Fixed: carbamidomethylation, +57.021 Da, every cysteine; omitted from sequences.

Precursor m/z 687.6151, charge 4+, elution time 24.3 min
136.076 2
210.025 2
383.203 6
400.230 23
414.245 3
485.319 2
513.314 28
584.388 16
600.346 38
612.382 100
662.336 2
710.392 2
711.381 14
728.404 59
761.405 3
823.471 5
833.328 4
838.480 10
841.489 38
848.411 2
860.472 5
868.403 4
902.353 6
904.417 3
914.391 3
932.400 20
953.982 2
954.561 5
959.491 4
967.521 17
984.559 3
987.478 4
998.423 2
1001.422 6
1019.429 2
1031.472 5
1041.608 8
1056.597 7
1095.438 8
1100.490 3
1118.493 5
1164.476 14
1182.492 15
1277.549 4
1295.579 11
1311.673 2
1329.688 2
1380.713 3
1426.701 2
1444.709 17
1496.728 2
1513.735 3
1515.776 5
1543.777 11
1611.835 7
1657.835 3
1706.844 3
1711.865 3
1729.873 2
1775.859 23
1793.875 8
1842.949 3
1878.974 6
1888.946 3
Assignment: RASVVVPEEKM[Oxidation]SDVYSILQSIPQR [0.99]
Modifications: oxidation on M11; Molecular formula: C119H199N33O39S; Monoisotopic mass: 2746.4324 Da; Mass error: -0.4 ppm; Intensity explained: 72%; Bond coverage: 14 of 23; Source protein: Exostosin-2 (EXT2, Q93063); Protein positions: 360-383; Species: Homo sapiens
Fragment matches: 136.076 is Imm-Y | 383.203 is y3-NH3 | 400.230 is y3 | 414.245 is b4 | 485.319 is a5 | 513.314 is b5 | 584.388 is a6 | 600.346 is y5 | 612.382 is b6 | 710.392 is y6-H2O | 711.381 is y6-NH3 | 728.404 is y6 | 823.471 is y7-H2O | 838.480 is b8 | 841.489 is y7 | 953.982 is b17++ | 967.521 is b9 | 1041.608 is y9 | 1311.673 is b12-H2O | 1329.688 is b12 | 1380.713 is b13-CH4SO | 1426.701 is b13-H2O | 1444.709 is b13 | 1515.776 is a14 | 1543.777 is b14 | 1706.844 is b15 | 1729.873 is b16-CH4SO | 1775.859 is b16-H2O | 1793.875 is b16 | 1842.949 is b17-CH4SO | 1888.946 is b17-H2O

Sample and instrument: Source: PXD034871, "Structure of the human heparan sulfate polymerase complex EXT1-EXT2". The material is from Homo sapiens. Purified EXT1-EXT2 complex separated by SDS-PAGE, in-gel trypsin digestion; nanoLC (Reprosil C18, 50 min gradient) coupled to Q Exactive Plus, data-dependent top-10 HCD, positive mode. Conditions of this sample: strain: FreeStyle 293-F; material: purified recombinant protein complex (EXT1-EXT2); genotype: co-expression of N-terminally truncated EXT1 and EXT2 (His-tagged, secreted); extract: in-gel trypsin digest. The enzyme used for digestion was trypsin.